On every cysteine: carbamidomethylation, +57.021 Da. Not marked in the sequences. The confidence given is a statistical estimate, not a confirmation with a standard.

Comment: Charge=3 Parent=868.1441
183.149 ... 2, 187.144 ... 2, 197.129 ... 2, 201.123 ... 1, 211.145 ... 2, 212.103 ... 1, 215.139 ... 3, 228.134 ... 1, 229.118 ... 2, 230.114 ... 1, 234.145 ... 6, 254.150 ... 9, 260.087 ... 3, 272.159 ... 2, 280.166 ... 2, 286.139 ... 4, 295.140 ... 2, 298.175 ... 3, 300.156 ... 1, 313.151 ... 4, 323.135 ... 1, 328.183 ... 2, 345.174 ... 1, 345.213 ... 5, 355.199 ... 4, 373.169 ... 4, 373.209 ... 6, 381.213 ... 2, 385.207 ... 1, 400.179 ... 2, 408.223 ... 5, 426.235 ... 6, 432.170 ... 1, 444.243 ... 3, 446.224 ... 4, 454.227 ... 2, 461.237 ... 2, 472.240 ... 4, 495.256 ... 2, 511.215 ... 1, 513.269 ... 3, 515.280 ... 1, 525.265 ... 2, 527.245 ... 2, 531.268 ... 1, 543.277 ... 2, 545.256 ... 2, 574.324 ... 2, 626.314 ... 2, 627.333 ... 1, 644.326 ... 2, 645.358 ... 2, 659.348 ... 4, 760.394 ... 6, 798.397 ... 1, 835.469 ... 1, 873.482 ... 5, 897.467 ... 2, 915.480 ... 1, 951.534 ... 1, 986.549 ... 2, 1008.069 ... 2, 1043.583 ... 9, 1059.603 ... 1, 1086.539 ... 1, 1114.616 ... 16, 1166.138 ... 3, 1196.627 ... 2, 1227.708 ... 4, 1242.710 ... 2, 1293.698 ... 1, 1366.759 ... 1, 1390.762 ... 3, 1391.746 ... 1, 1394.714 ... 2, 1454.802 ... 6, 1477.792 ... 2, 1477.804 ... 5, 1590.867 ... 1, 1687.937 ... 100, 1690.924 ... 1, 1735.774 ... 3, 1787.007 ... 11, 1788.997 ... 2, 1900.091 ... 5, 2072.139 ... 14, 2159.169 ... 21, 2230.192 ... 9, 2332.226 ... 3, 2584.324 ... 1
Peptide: GTITASGDLVPLSYIAGLLTGRPN[+0.9840]SK 95%
Modifications: deamidation on N24
Elemental formula: C115H192N30O38
Calculated mass: 2601.4014 Da
Mass error: +3.5 ppm
Order not shown by the fragments: G1-I3, G21-R22, P23-N24, S25-K26
Peak assignments: 234.145 [y2], 446.224 [y4], 659.348 [y6], 760.394 [y7], 873.482 [y8], 986.549 [y9], 1043.583 [y10], 1114.616 [y11], 1227.708 [y12], 1390.762 [y13], 1477.804 [y14], 1590.867 [y15], 1687.937 [y16], 1787.007 [y17], 1900.091 [y18], 1008.069 [y19++], 2072.139 [y20], 2159.169 [y21], 2230.192 [y22], 1166.138 [y23++], 272.159 [b3], 373.209 [b4], 444.243 [b5], 531.268 [b6], 915.480 [b10], 835.469 [y16-H2O++], 254.150 [b3-H2O], 355.199 [b4-H2O], 426.235 [b5-H2O], 513.269 [b6-H2O], 798.397 [b9-H2O], 897.467 [b10-H2O], 345.213 [a4], 183.149 [int PL-CO], 187.144 [int TI-CO], 197.129 [int VP], 201.123 [int LS], 211.145 [int PL], 215.139 [int TI], 229.118 [int DL], 260.087 [int SGD], 280.166 [int PLS-H2O], 286.139 [int GDL], 298.175 [int PLS], 373.169 [int SGDL], 385.207 [int GDLV], 461.237 [int PLSY], 574.324 [int PLSYI], 645.358 [int PLSYIA]

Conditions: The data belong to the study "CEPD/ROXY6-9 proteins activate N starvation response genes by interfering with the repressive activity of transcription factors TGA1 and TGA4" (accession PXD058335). Sample source (organism): Arabidopsis thaliana. Recorded for this sample: strain: Col-0; material: root; treatment: biotin 150 µM, 1 h; extract: streptavidin pull-down of biotinylated proteins. Proteins were digested with trypsin. Tandem mass spectra were obtained on Q Exactive HF. Note that fragments of known charge are reported as if singly charged.